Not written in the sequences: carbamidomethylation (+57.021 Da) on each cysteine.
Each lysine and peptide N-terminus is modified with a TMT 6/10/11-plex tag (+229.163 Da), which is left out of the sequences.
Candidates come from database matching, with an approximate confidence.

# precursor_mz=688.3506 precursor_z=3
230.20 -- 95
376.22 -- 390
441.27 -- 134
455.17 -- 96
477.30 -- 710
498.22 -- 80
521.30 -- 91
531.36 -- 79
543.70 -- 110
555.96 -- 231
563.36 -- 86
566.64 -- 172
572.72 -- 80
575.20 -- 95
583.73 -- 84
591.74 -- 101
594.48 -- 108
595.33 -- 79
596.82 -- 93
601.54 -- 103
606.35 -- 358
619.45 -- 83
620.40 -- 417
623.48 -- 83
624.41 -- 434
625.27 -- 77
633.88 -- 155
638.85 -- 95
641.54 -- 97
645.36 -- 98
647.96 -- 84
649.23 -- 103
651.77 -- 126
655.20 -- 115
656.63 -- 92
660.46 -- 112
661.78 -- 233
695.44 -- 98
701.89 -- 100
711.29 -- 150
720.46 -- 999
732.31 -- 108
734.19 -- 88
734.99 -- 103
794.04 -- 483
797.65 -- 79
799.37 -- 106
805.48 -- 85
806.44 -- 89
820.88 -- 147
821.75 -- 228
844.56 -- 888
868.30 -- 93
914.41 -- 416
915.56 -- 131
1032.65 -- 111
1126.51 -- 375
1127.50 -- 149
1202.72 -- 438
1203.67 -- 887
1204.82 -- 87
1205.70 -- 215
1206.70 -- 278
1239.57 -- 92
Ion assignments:
720.46	b(10) 2+
844.56	b(12) 2+
477.30	y(2)
794.04	b(11) 2+
624.41	y(3)
620.40	b(8) 2+
914.41	b(5)
376.22	y(1)
1126.51	b(7)
606.35	y(3)-H2O
711.29	b(10)-H2O 2+
1127.50	b(7) 13C
915.56	b(5) 13C
799.37	b(4)
695.44	y(4)
575.20	y(8) 2+
1239.57	b(8)
521.30	b(2)
806.44	y(5)-H2O
625.27	y(3) 13C
Call: QYYDDPDLEAFTK
Match confidence: 0.99
Other contenders: -
Modified residues: only the fixed ones
Molecular formula: C89[13C]8H141N17[15N]2O30
Monoisotopic mass: 2062.0301 Da
Explained intensity: 51%
Backbone bonds with an ion: 9 of 12
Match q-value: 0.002
Protein's organism: Pelagomonas calceolata
Observed mass: 2062.030 Da
Residues the ladder does not order: Q1-Y2, Y3-D4, P6-D7

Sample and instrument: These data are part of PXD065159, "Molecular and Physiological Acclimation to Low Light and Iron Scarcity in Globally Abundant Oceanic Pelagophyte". The material is from Pelagomonas calceolata. The sample: strain: CCMP1756; material: cells; medium: Aquil synthetic seawater; mixed conditions: iron replete, deplete and resupply at high and low light, day and night, plus pooled reference; fraction: 4. The enzyme used for digestion was trypsin. For these measurements the instrument was LTQ Orbitrap Velos and fragmentation was done by CID. Fragment tolerance: 0.5 m/z.